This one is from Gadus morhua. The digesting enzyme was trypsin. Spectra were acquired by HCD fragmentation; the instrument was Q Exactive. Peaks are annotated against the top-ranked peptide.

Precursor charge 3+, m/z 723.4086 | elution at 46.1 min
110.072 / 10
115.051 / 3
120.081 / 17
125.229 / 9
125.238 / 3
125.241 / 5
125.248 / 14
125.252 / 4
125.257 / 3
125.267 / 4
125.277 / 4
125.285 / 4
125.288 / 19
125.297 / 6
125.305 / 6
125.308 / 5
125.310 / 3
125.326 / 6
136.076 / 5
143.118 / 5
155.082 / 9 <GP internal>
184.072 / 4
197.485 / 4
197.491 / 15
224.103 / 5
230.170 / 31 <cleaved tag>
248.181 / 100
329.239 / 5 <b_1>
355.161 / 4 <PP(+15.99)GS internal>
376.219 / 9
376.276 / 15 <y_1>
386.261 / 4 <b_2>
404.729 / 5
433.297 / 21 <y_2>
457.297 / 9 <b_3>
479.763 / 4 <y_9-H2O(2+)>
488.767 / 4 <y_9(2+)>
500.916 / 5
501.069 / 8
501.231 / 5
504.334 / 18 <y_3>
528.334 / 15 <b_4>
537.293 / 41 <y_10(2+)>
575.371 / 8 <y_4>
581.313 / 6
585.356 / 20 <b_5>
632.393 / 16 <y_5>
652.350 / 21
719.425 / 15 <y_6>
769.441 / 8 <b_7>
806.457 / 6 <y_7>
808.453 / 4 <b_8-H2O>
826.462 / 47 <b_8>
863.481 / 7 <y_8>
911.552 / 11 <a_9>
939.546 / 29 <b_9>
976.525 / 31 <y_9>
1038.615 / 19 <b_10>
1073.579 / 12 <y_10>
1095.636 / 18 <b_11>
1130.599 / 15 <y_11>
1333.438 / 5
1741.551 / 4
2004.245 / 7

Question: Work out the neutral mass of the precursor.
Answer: In daltons, 2167.204, from (m/z − 1.00728) × 3.

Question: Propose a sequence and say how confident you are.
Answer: (+229.16)-VGAAGPSGIVGPP(+15.99)GSSGAAGK(+229.16)
Confidence in the match: strong

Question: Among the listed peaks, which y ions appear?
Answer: y1, y2, y3, y4, y5, y6, y7, y8, y9, y10 and y11.

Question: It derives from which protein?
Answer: Collagen, type I, alpha 2 (COL1A2, A0A8C4ZJ33), residues 703 to 723.

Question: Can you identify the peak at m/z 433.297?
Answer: At m/z 433.297 the ion is y_2, which denotes the last 2 residues (GK), charge 1+.

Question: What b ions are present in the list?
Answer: b1, b2, b3, b4, b5, b7, b8, b9, b10 and b11.